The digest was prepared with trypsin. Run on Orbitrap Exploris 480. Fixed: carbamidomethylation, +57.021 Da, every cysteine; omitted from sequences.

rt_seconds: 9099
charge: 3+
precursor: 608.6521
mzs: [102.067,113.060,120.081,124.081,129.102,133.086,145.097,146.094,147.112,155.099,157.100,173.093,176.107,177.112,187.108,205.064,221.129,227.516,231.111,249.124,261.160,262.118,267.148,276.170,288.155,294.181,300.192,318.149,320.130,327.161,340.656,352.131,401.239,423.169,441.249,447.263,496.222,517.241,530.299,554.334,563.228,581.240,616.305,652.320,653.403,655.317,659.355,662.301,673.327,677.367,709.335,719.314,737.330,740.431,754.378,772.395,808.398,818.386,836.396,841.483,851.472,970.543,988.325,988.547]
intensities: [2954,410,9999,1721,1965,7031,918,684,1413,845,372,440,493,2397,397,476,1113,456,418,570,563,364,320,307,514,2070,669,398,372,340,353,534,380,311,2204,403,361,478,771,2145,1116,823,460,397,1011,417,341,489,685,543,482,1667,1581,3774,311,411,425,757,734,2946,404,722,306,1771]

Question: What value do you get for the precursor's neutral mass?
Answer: Applying (m/z − 1.00728) × 3 yields 1822.934 Da.

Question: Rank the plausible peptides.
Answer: TAM(+15.99)GFGVGVFTSVLFFK (near certain)

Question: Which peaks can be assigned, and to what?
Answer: y1+ +K at 147.112, y2+ +F at 294.181, y3+ +F at 441.249, y3++ at 221.129, y4+ +L at 554.334, y5+ +V at 653.403, y6+ +S at 740.431, y7+ +T at 841.483, y8+ +F at 988.547, b2+ +TA at 173.093, b3+ +M(+15.99) at 320.130, b6+ +GFG at 581.240, b8+ +VG at 737.330, b9+ +V at 836.396, y1-H2O+ at 129.102, y2-H2O+ at 276.170, y8-H2O+ at 970.543, b6-CH4SO+ at 517.241, b6-H2O+ at 563.228, b7-CH4SO+ at 616.305, b7-H2O+ at 662.301, b8-CH4SO+ at 673.327, b8-H2O+ at 719.314, b9-CH4SO+ at 772.395, b9-H2O+ at 818.386, a2+ at 145.097, a8+ at 709.335, a9+ at 808.398, internal SV at 187.108, internal M(+15.99)G at 205.064, internal FT-H2O at 231.111, internal FT at 249.124, internal LF at 261.160, internal GFG at 262.118, internal TSV at 288.155, internal SVL at 300.192, internal M(+15.99)GF at 352.131, internal TSVL at 401.239, internal AM(+15.99)GF at 423.169, internal SVLF at 447.263, immonium F at 120.081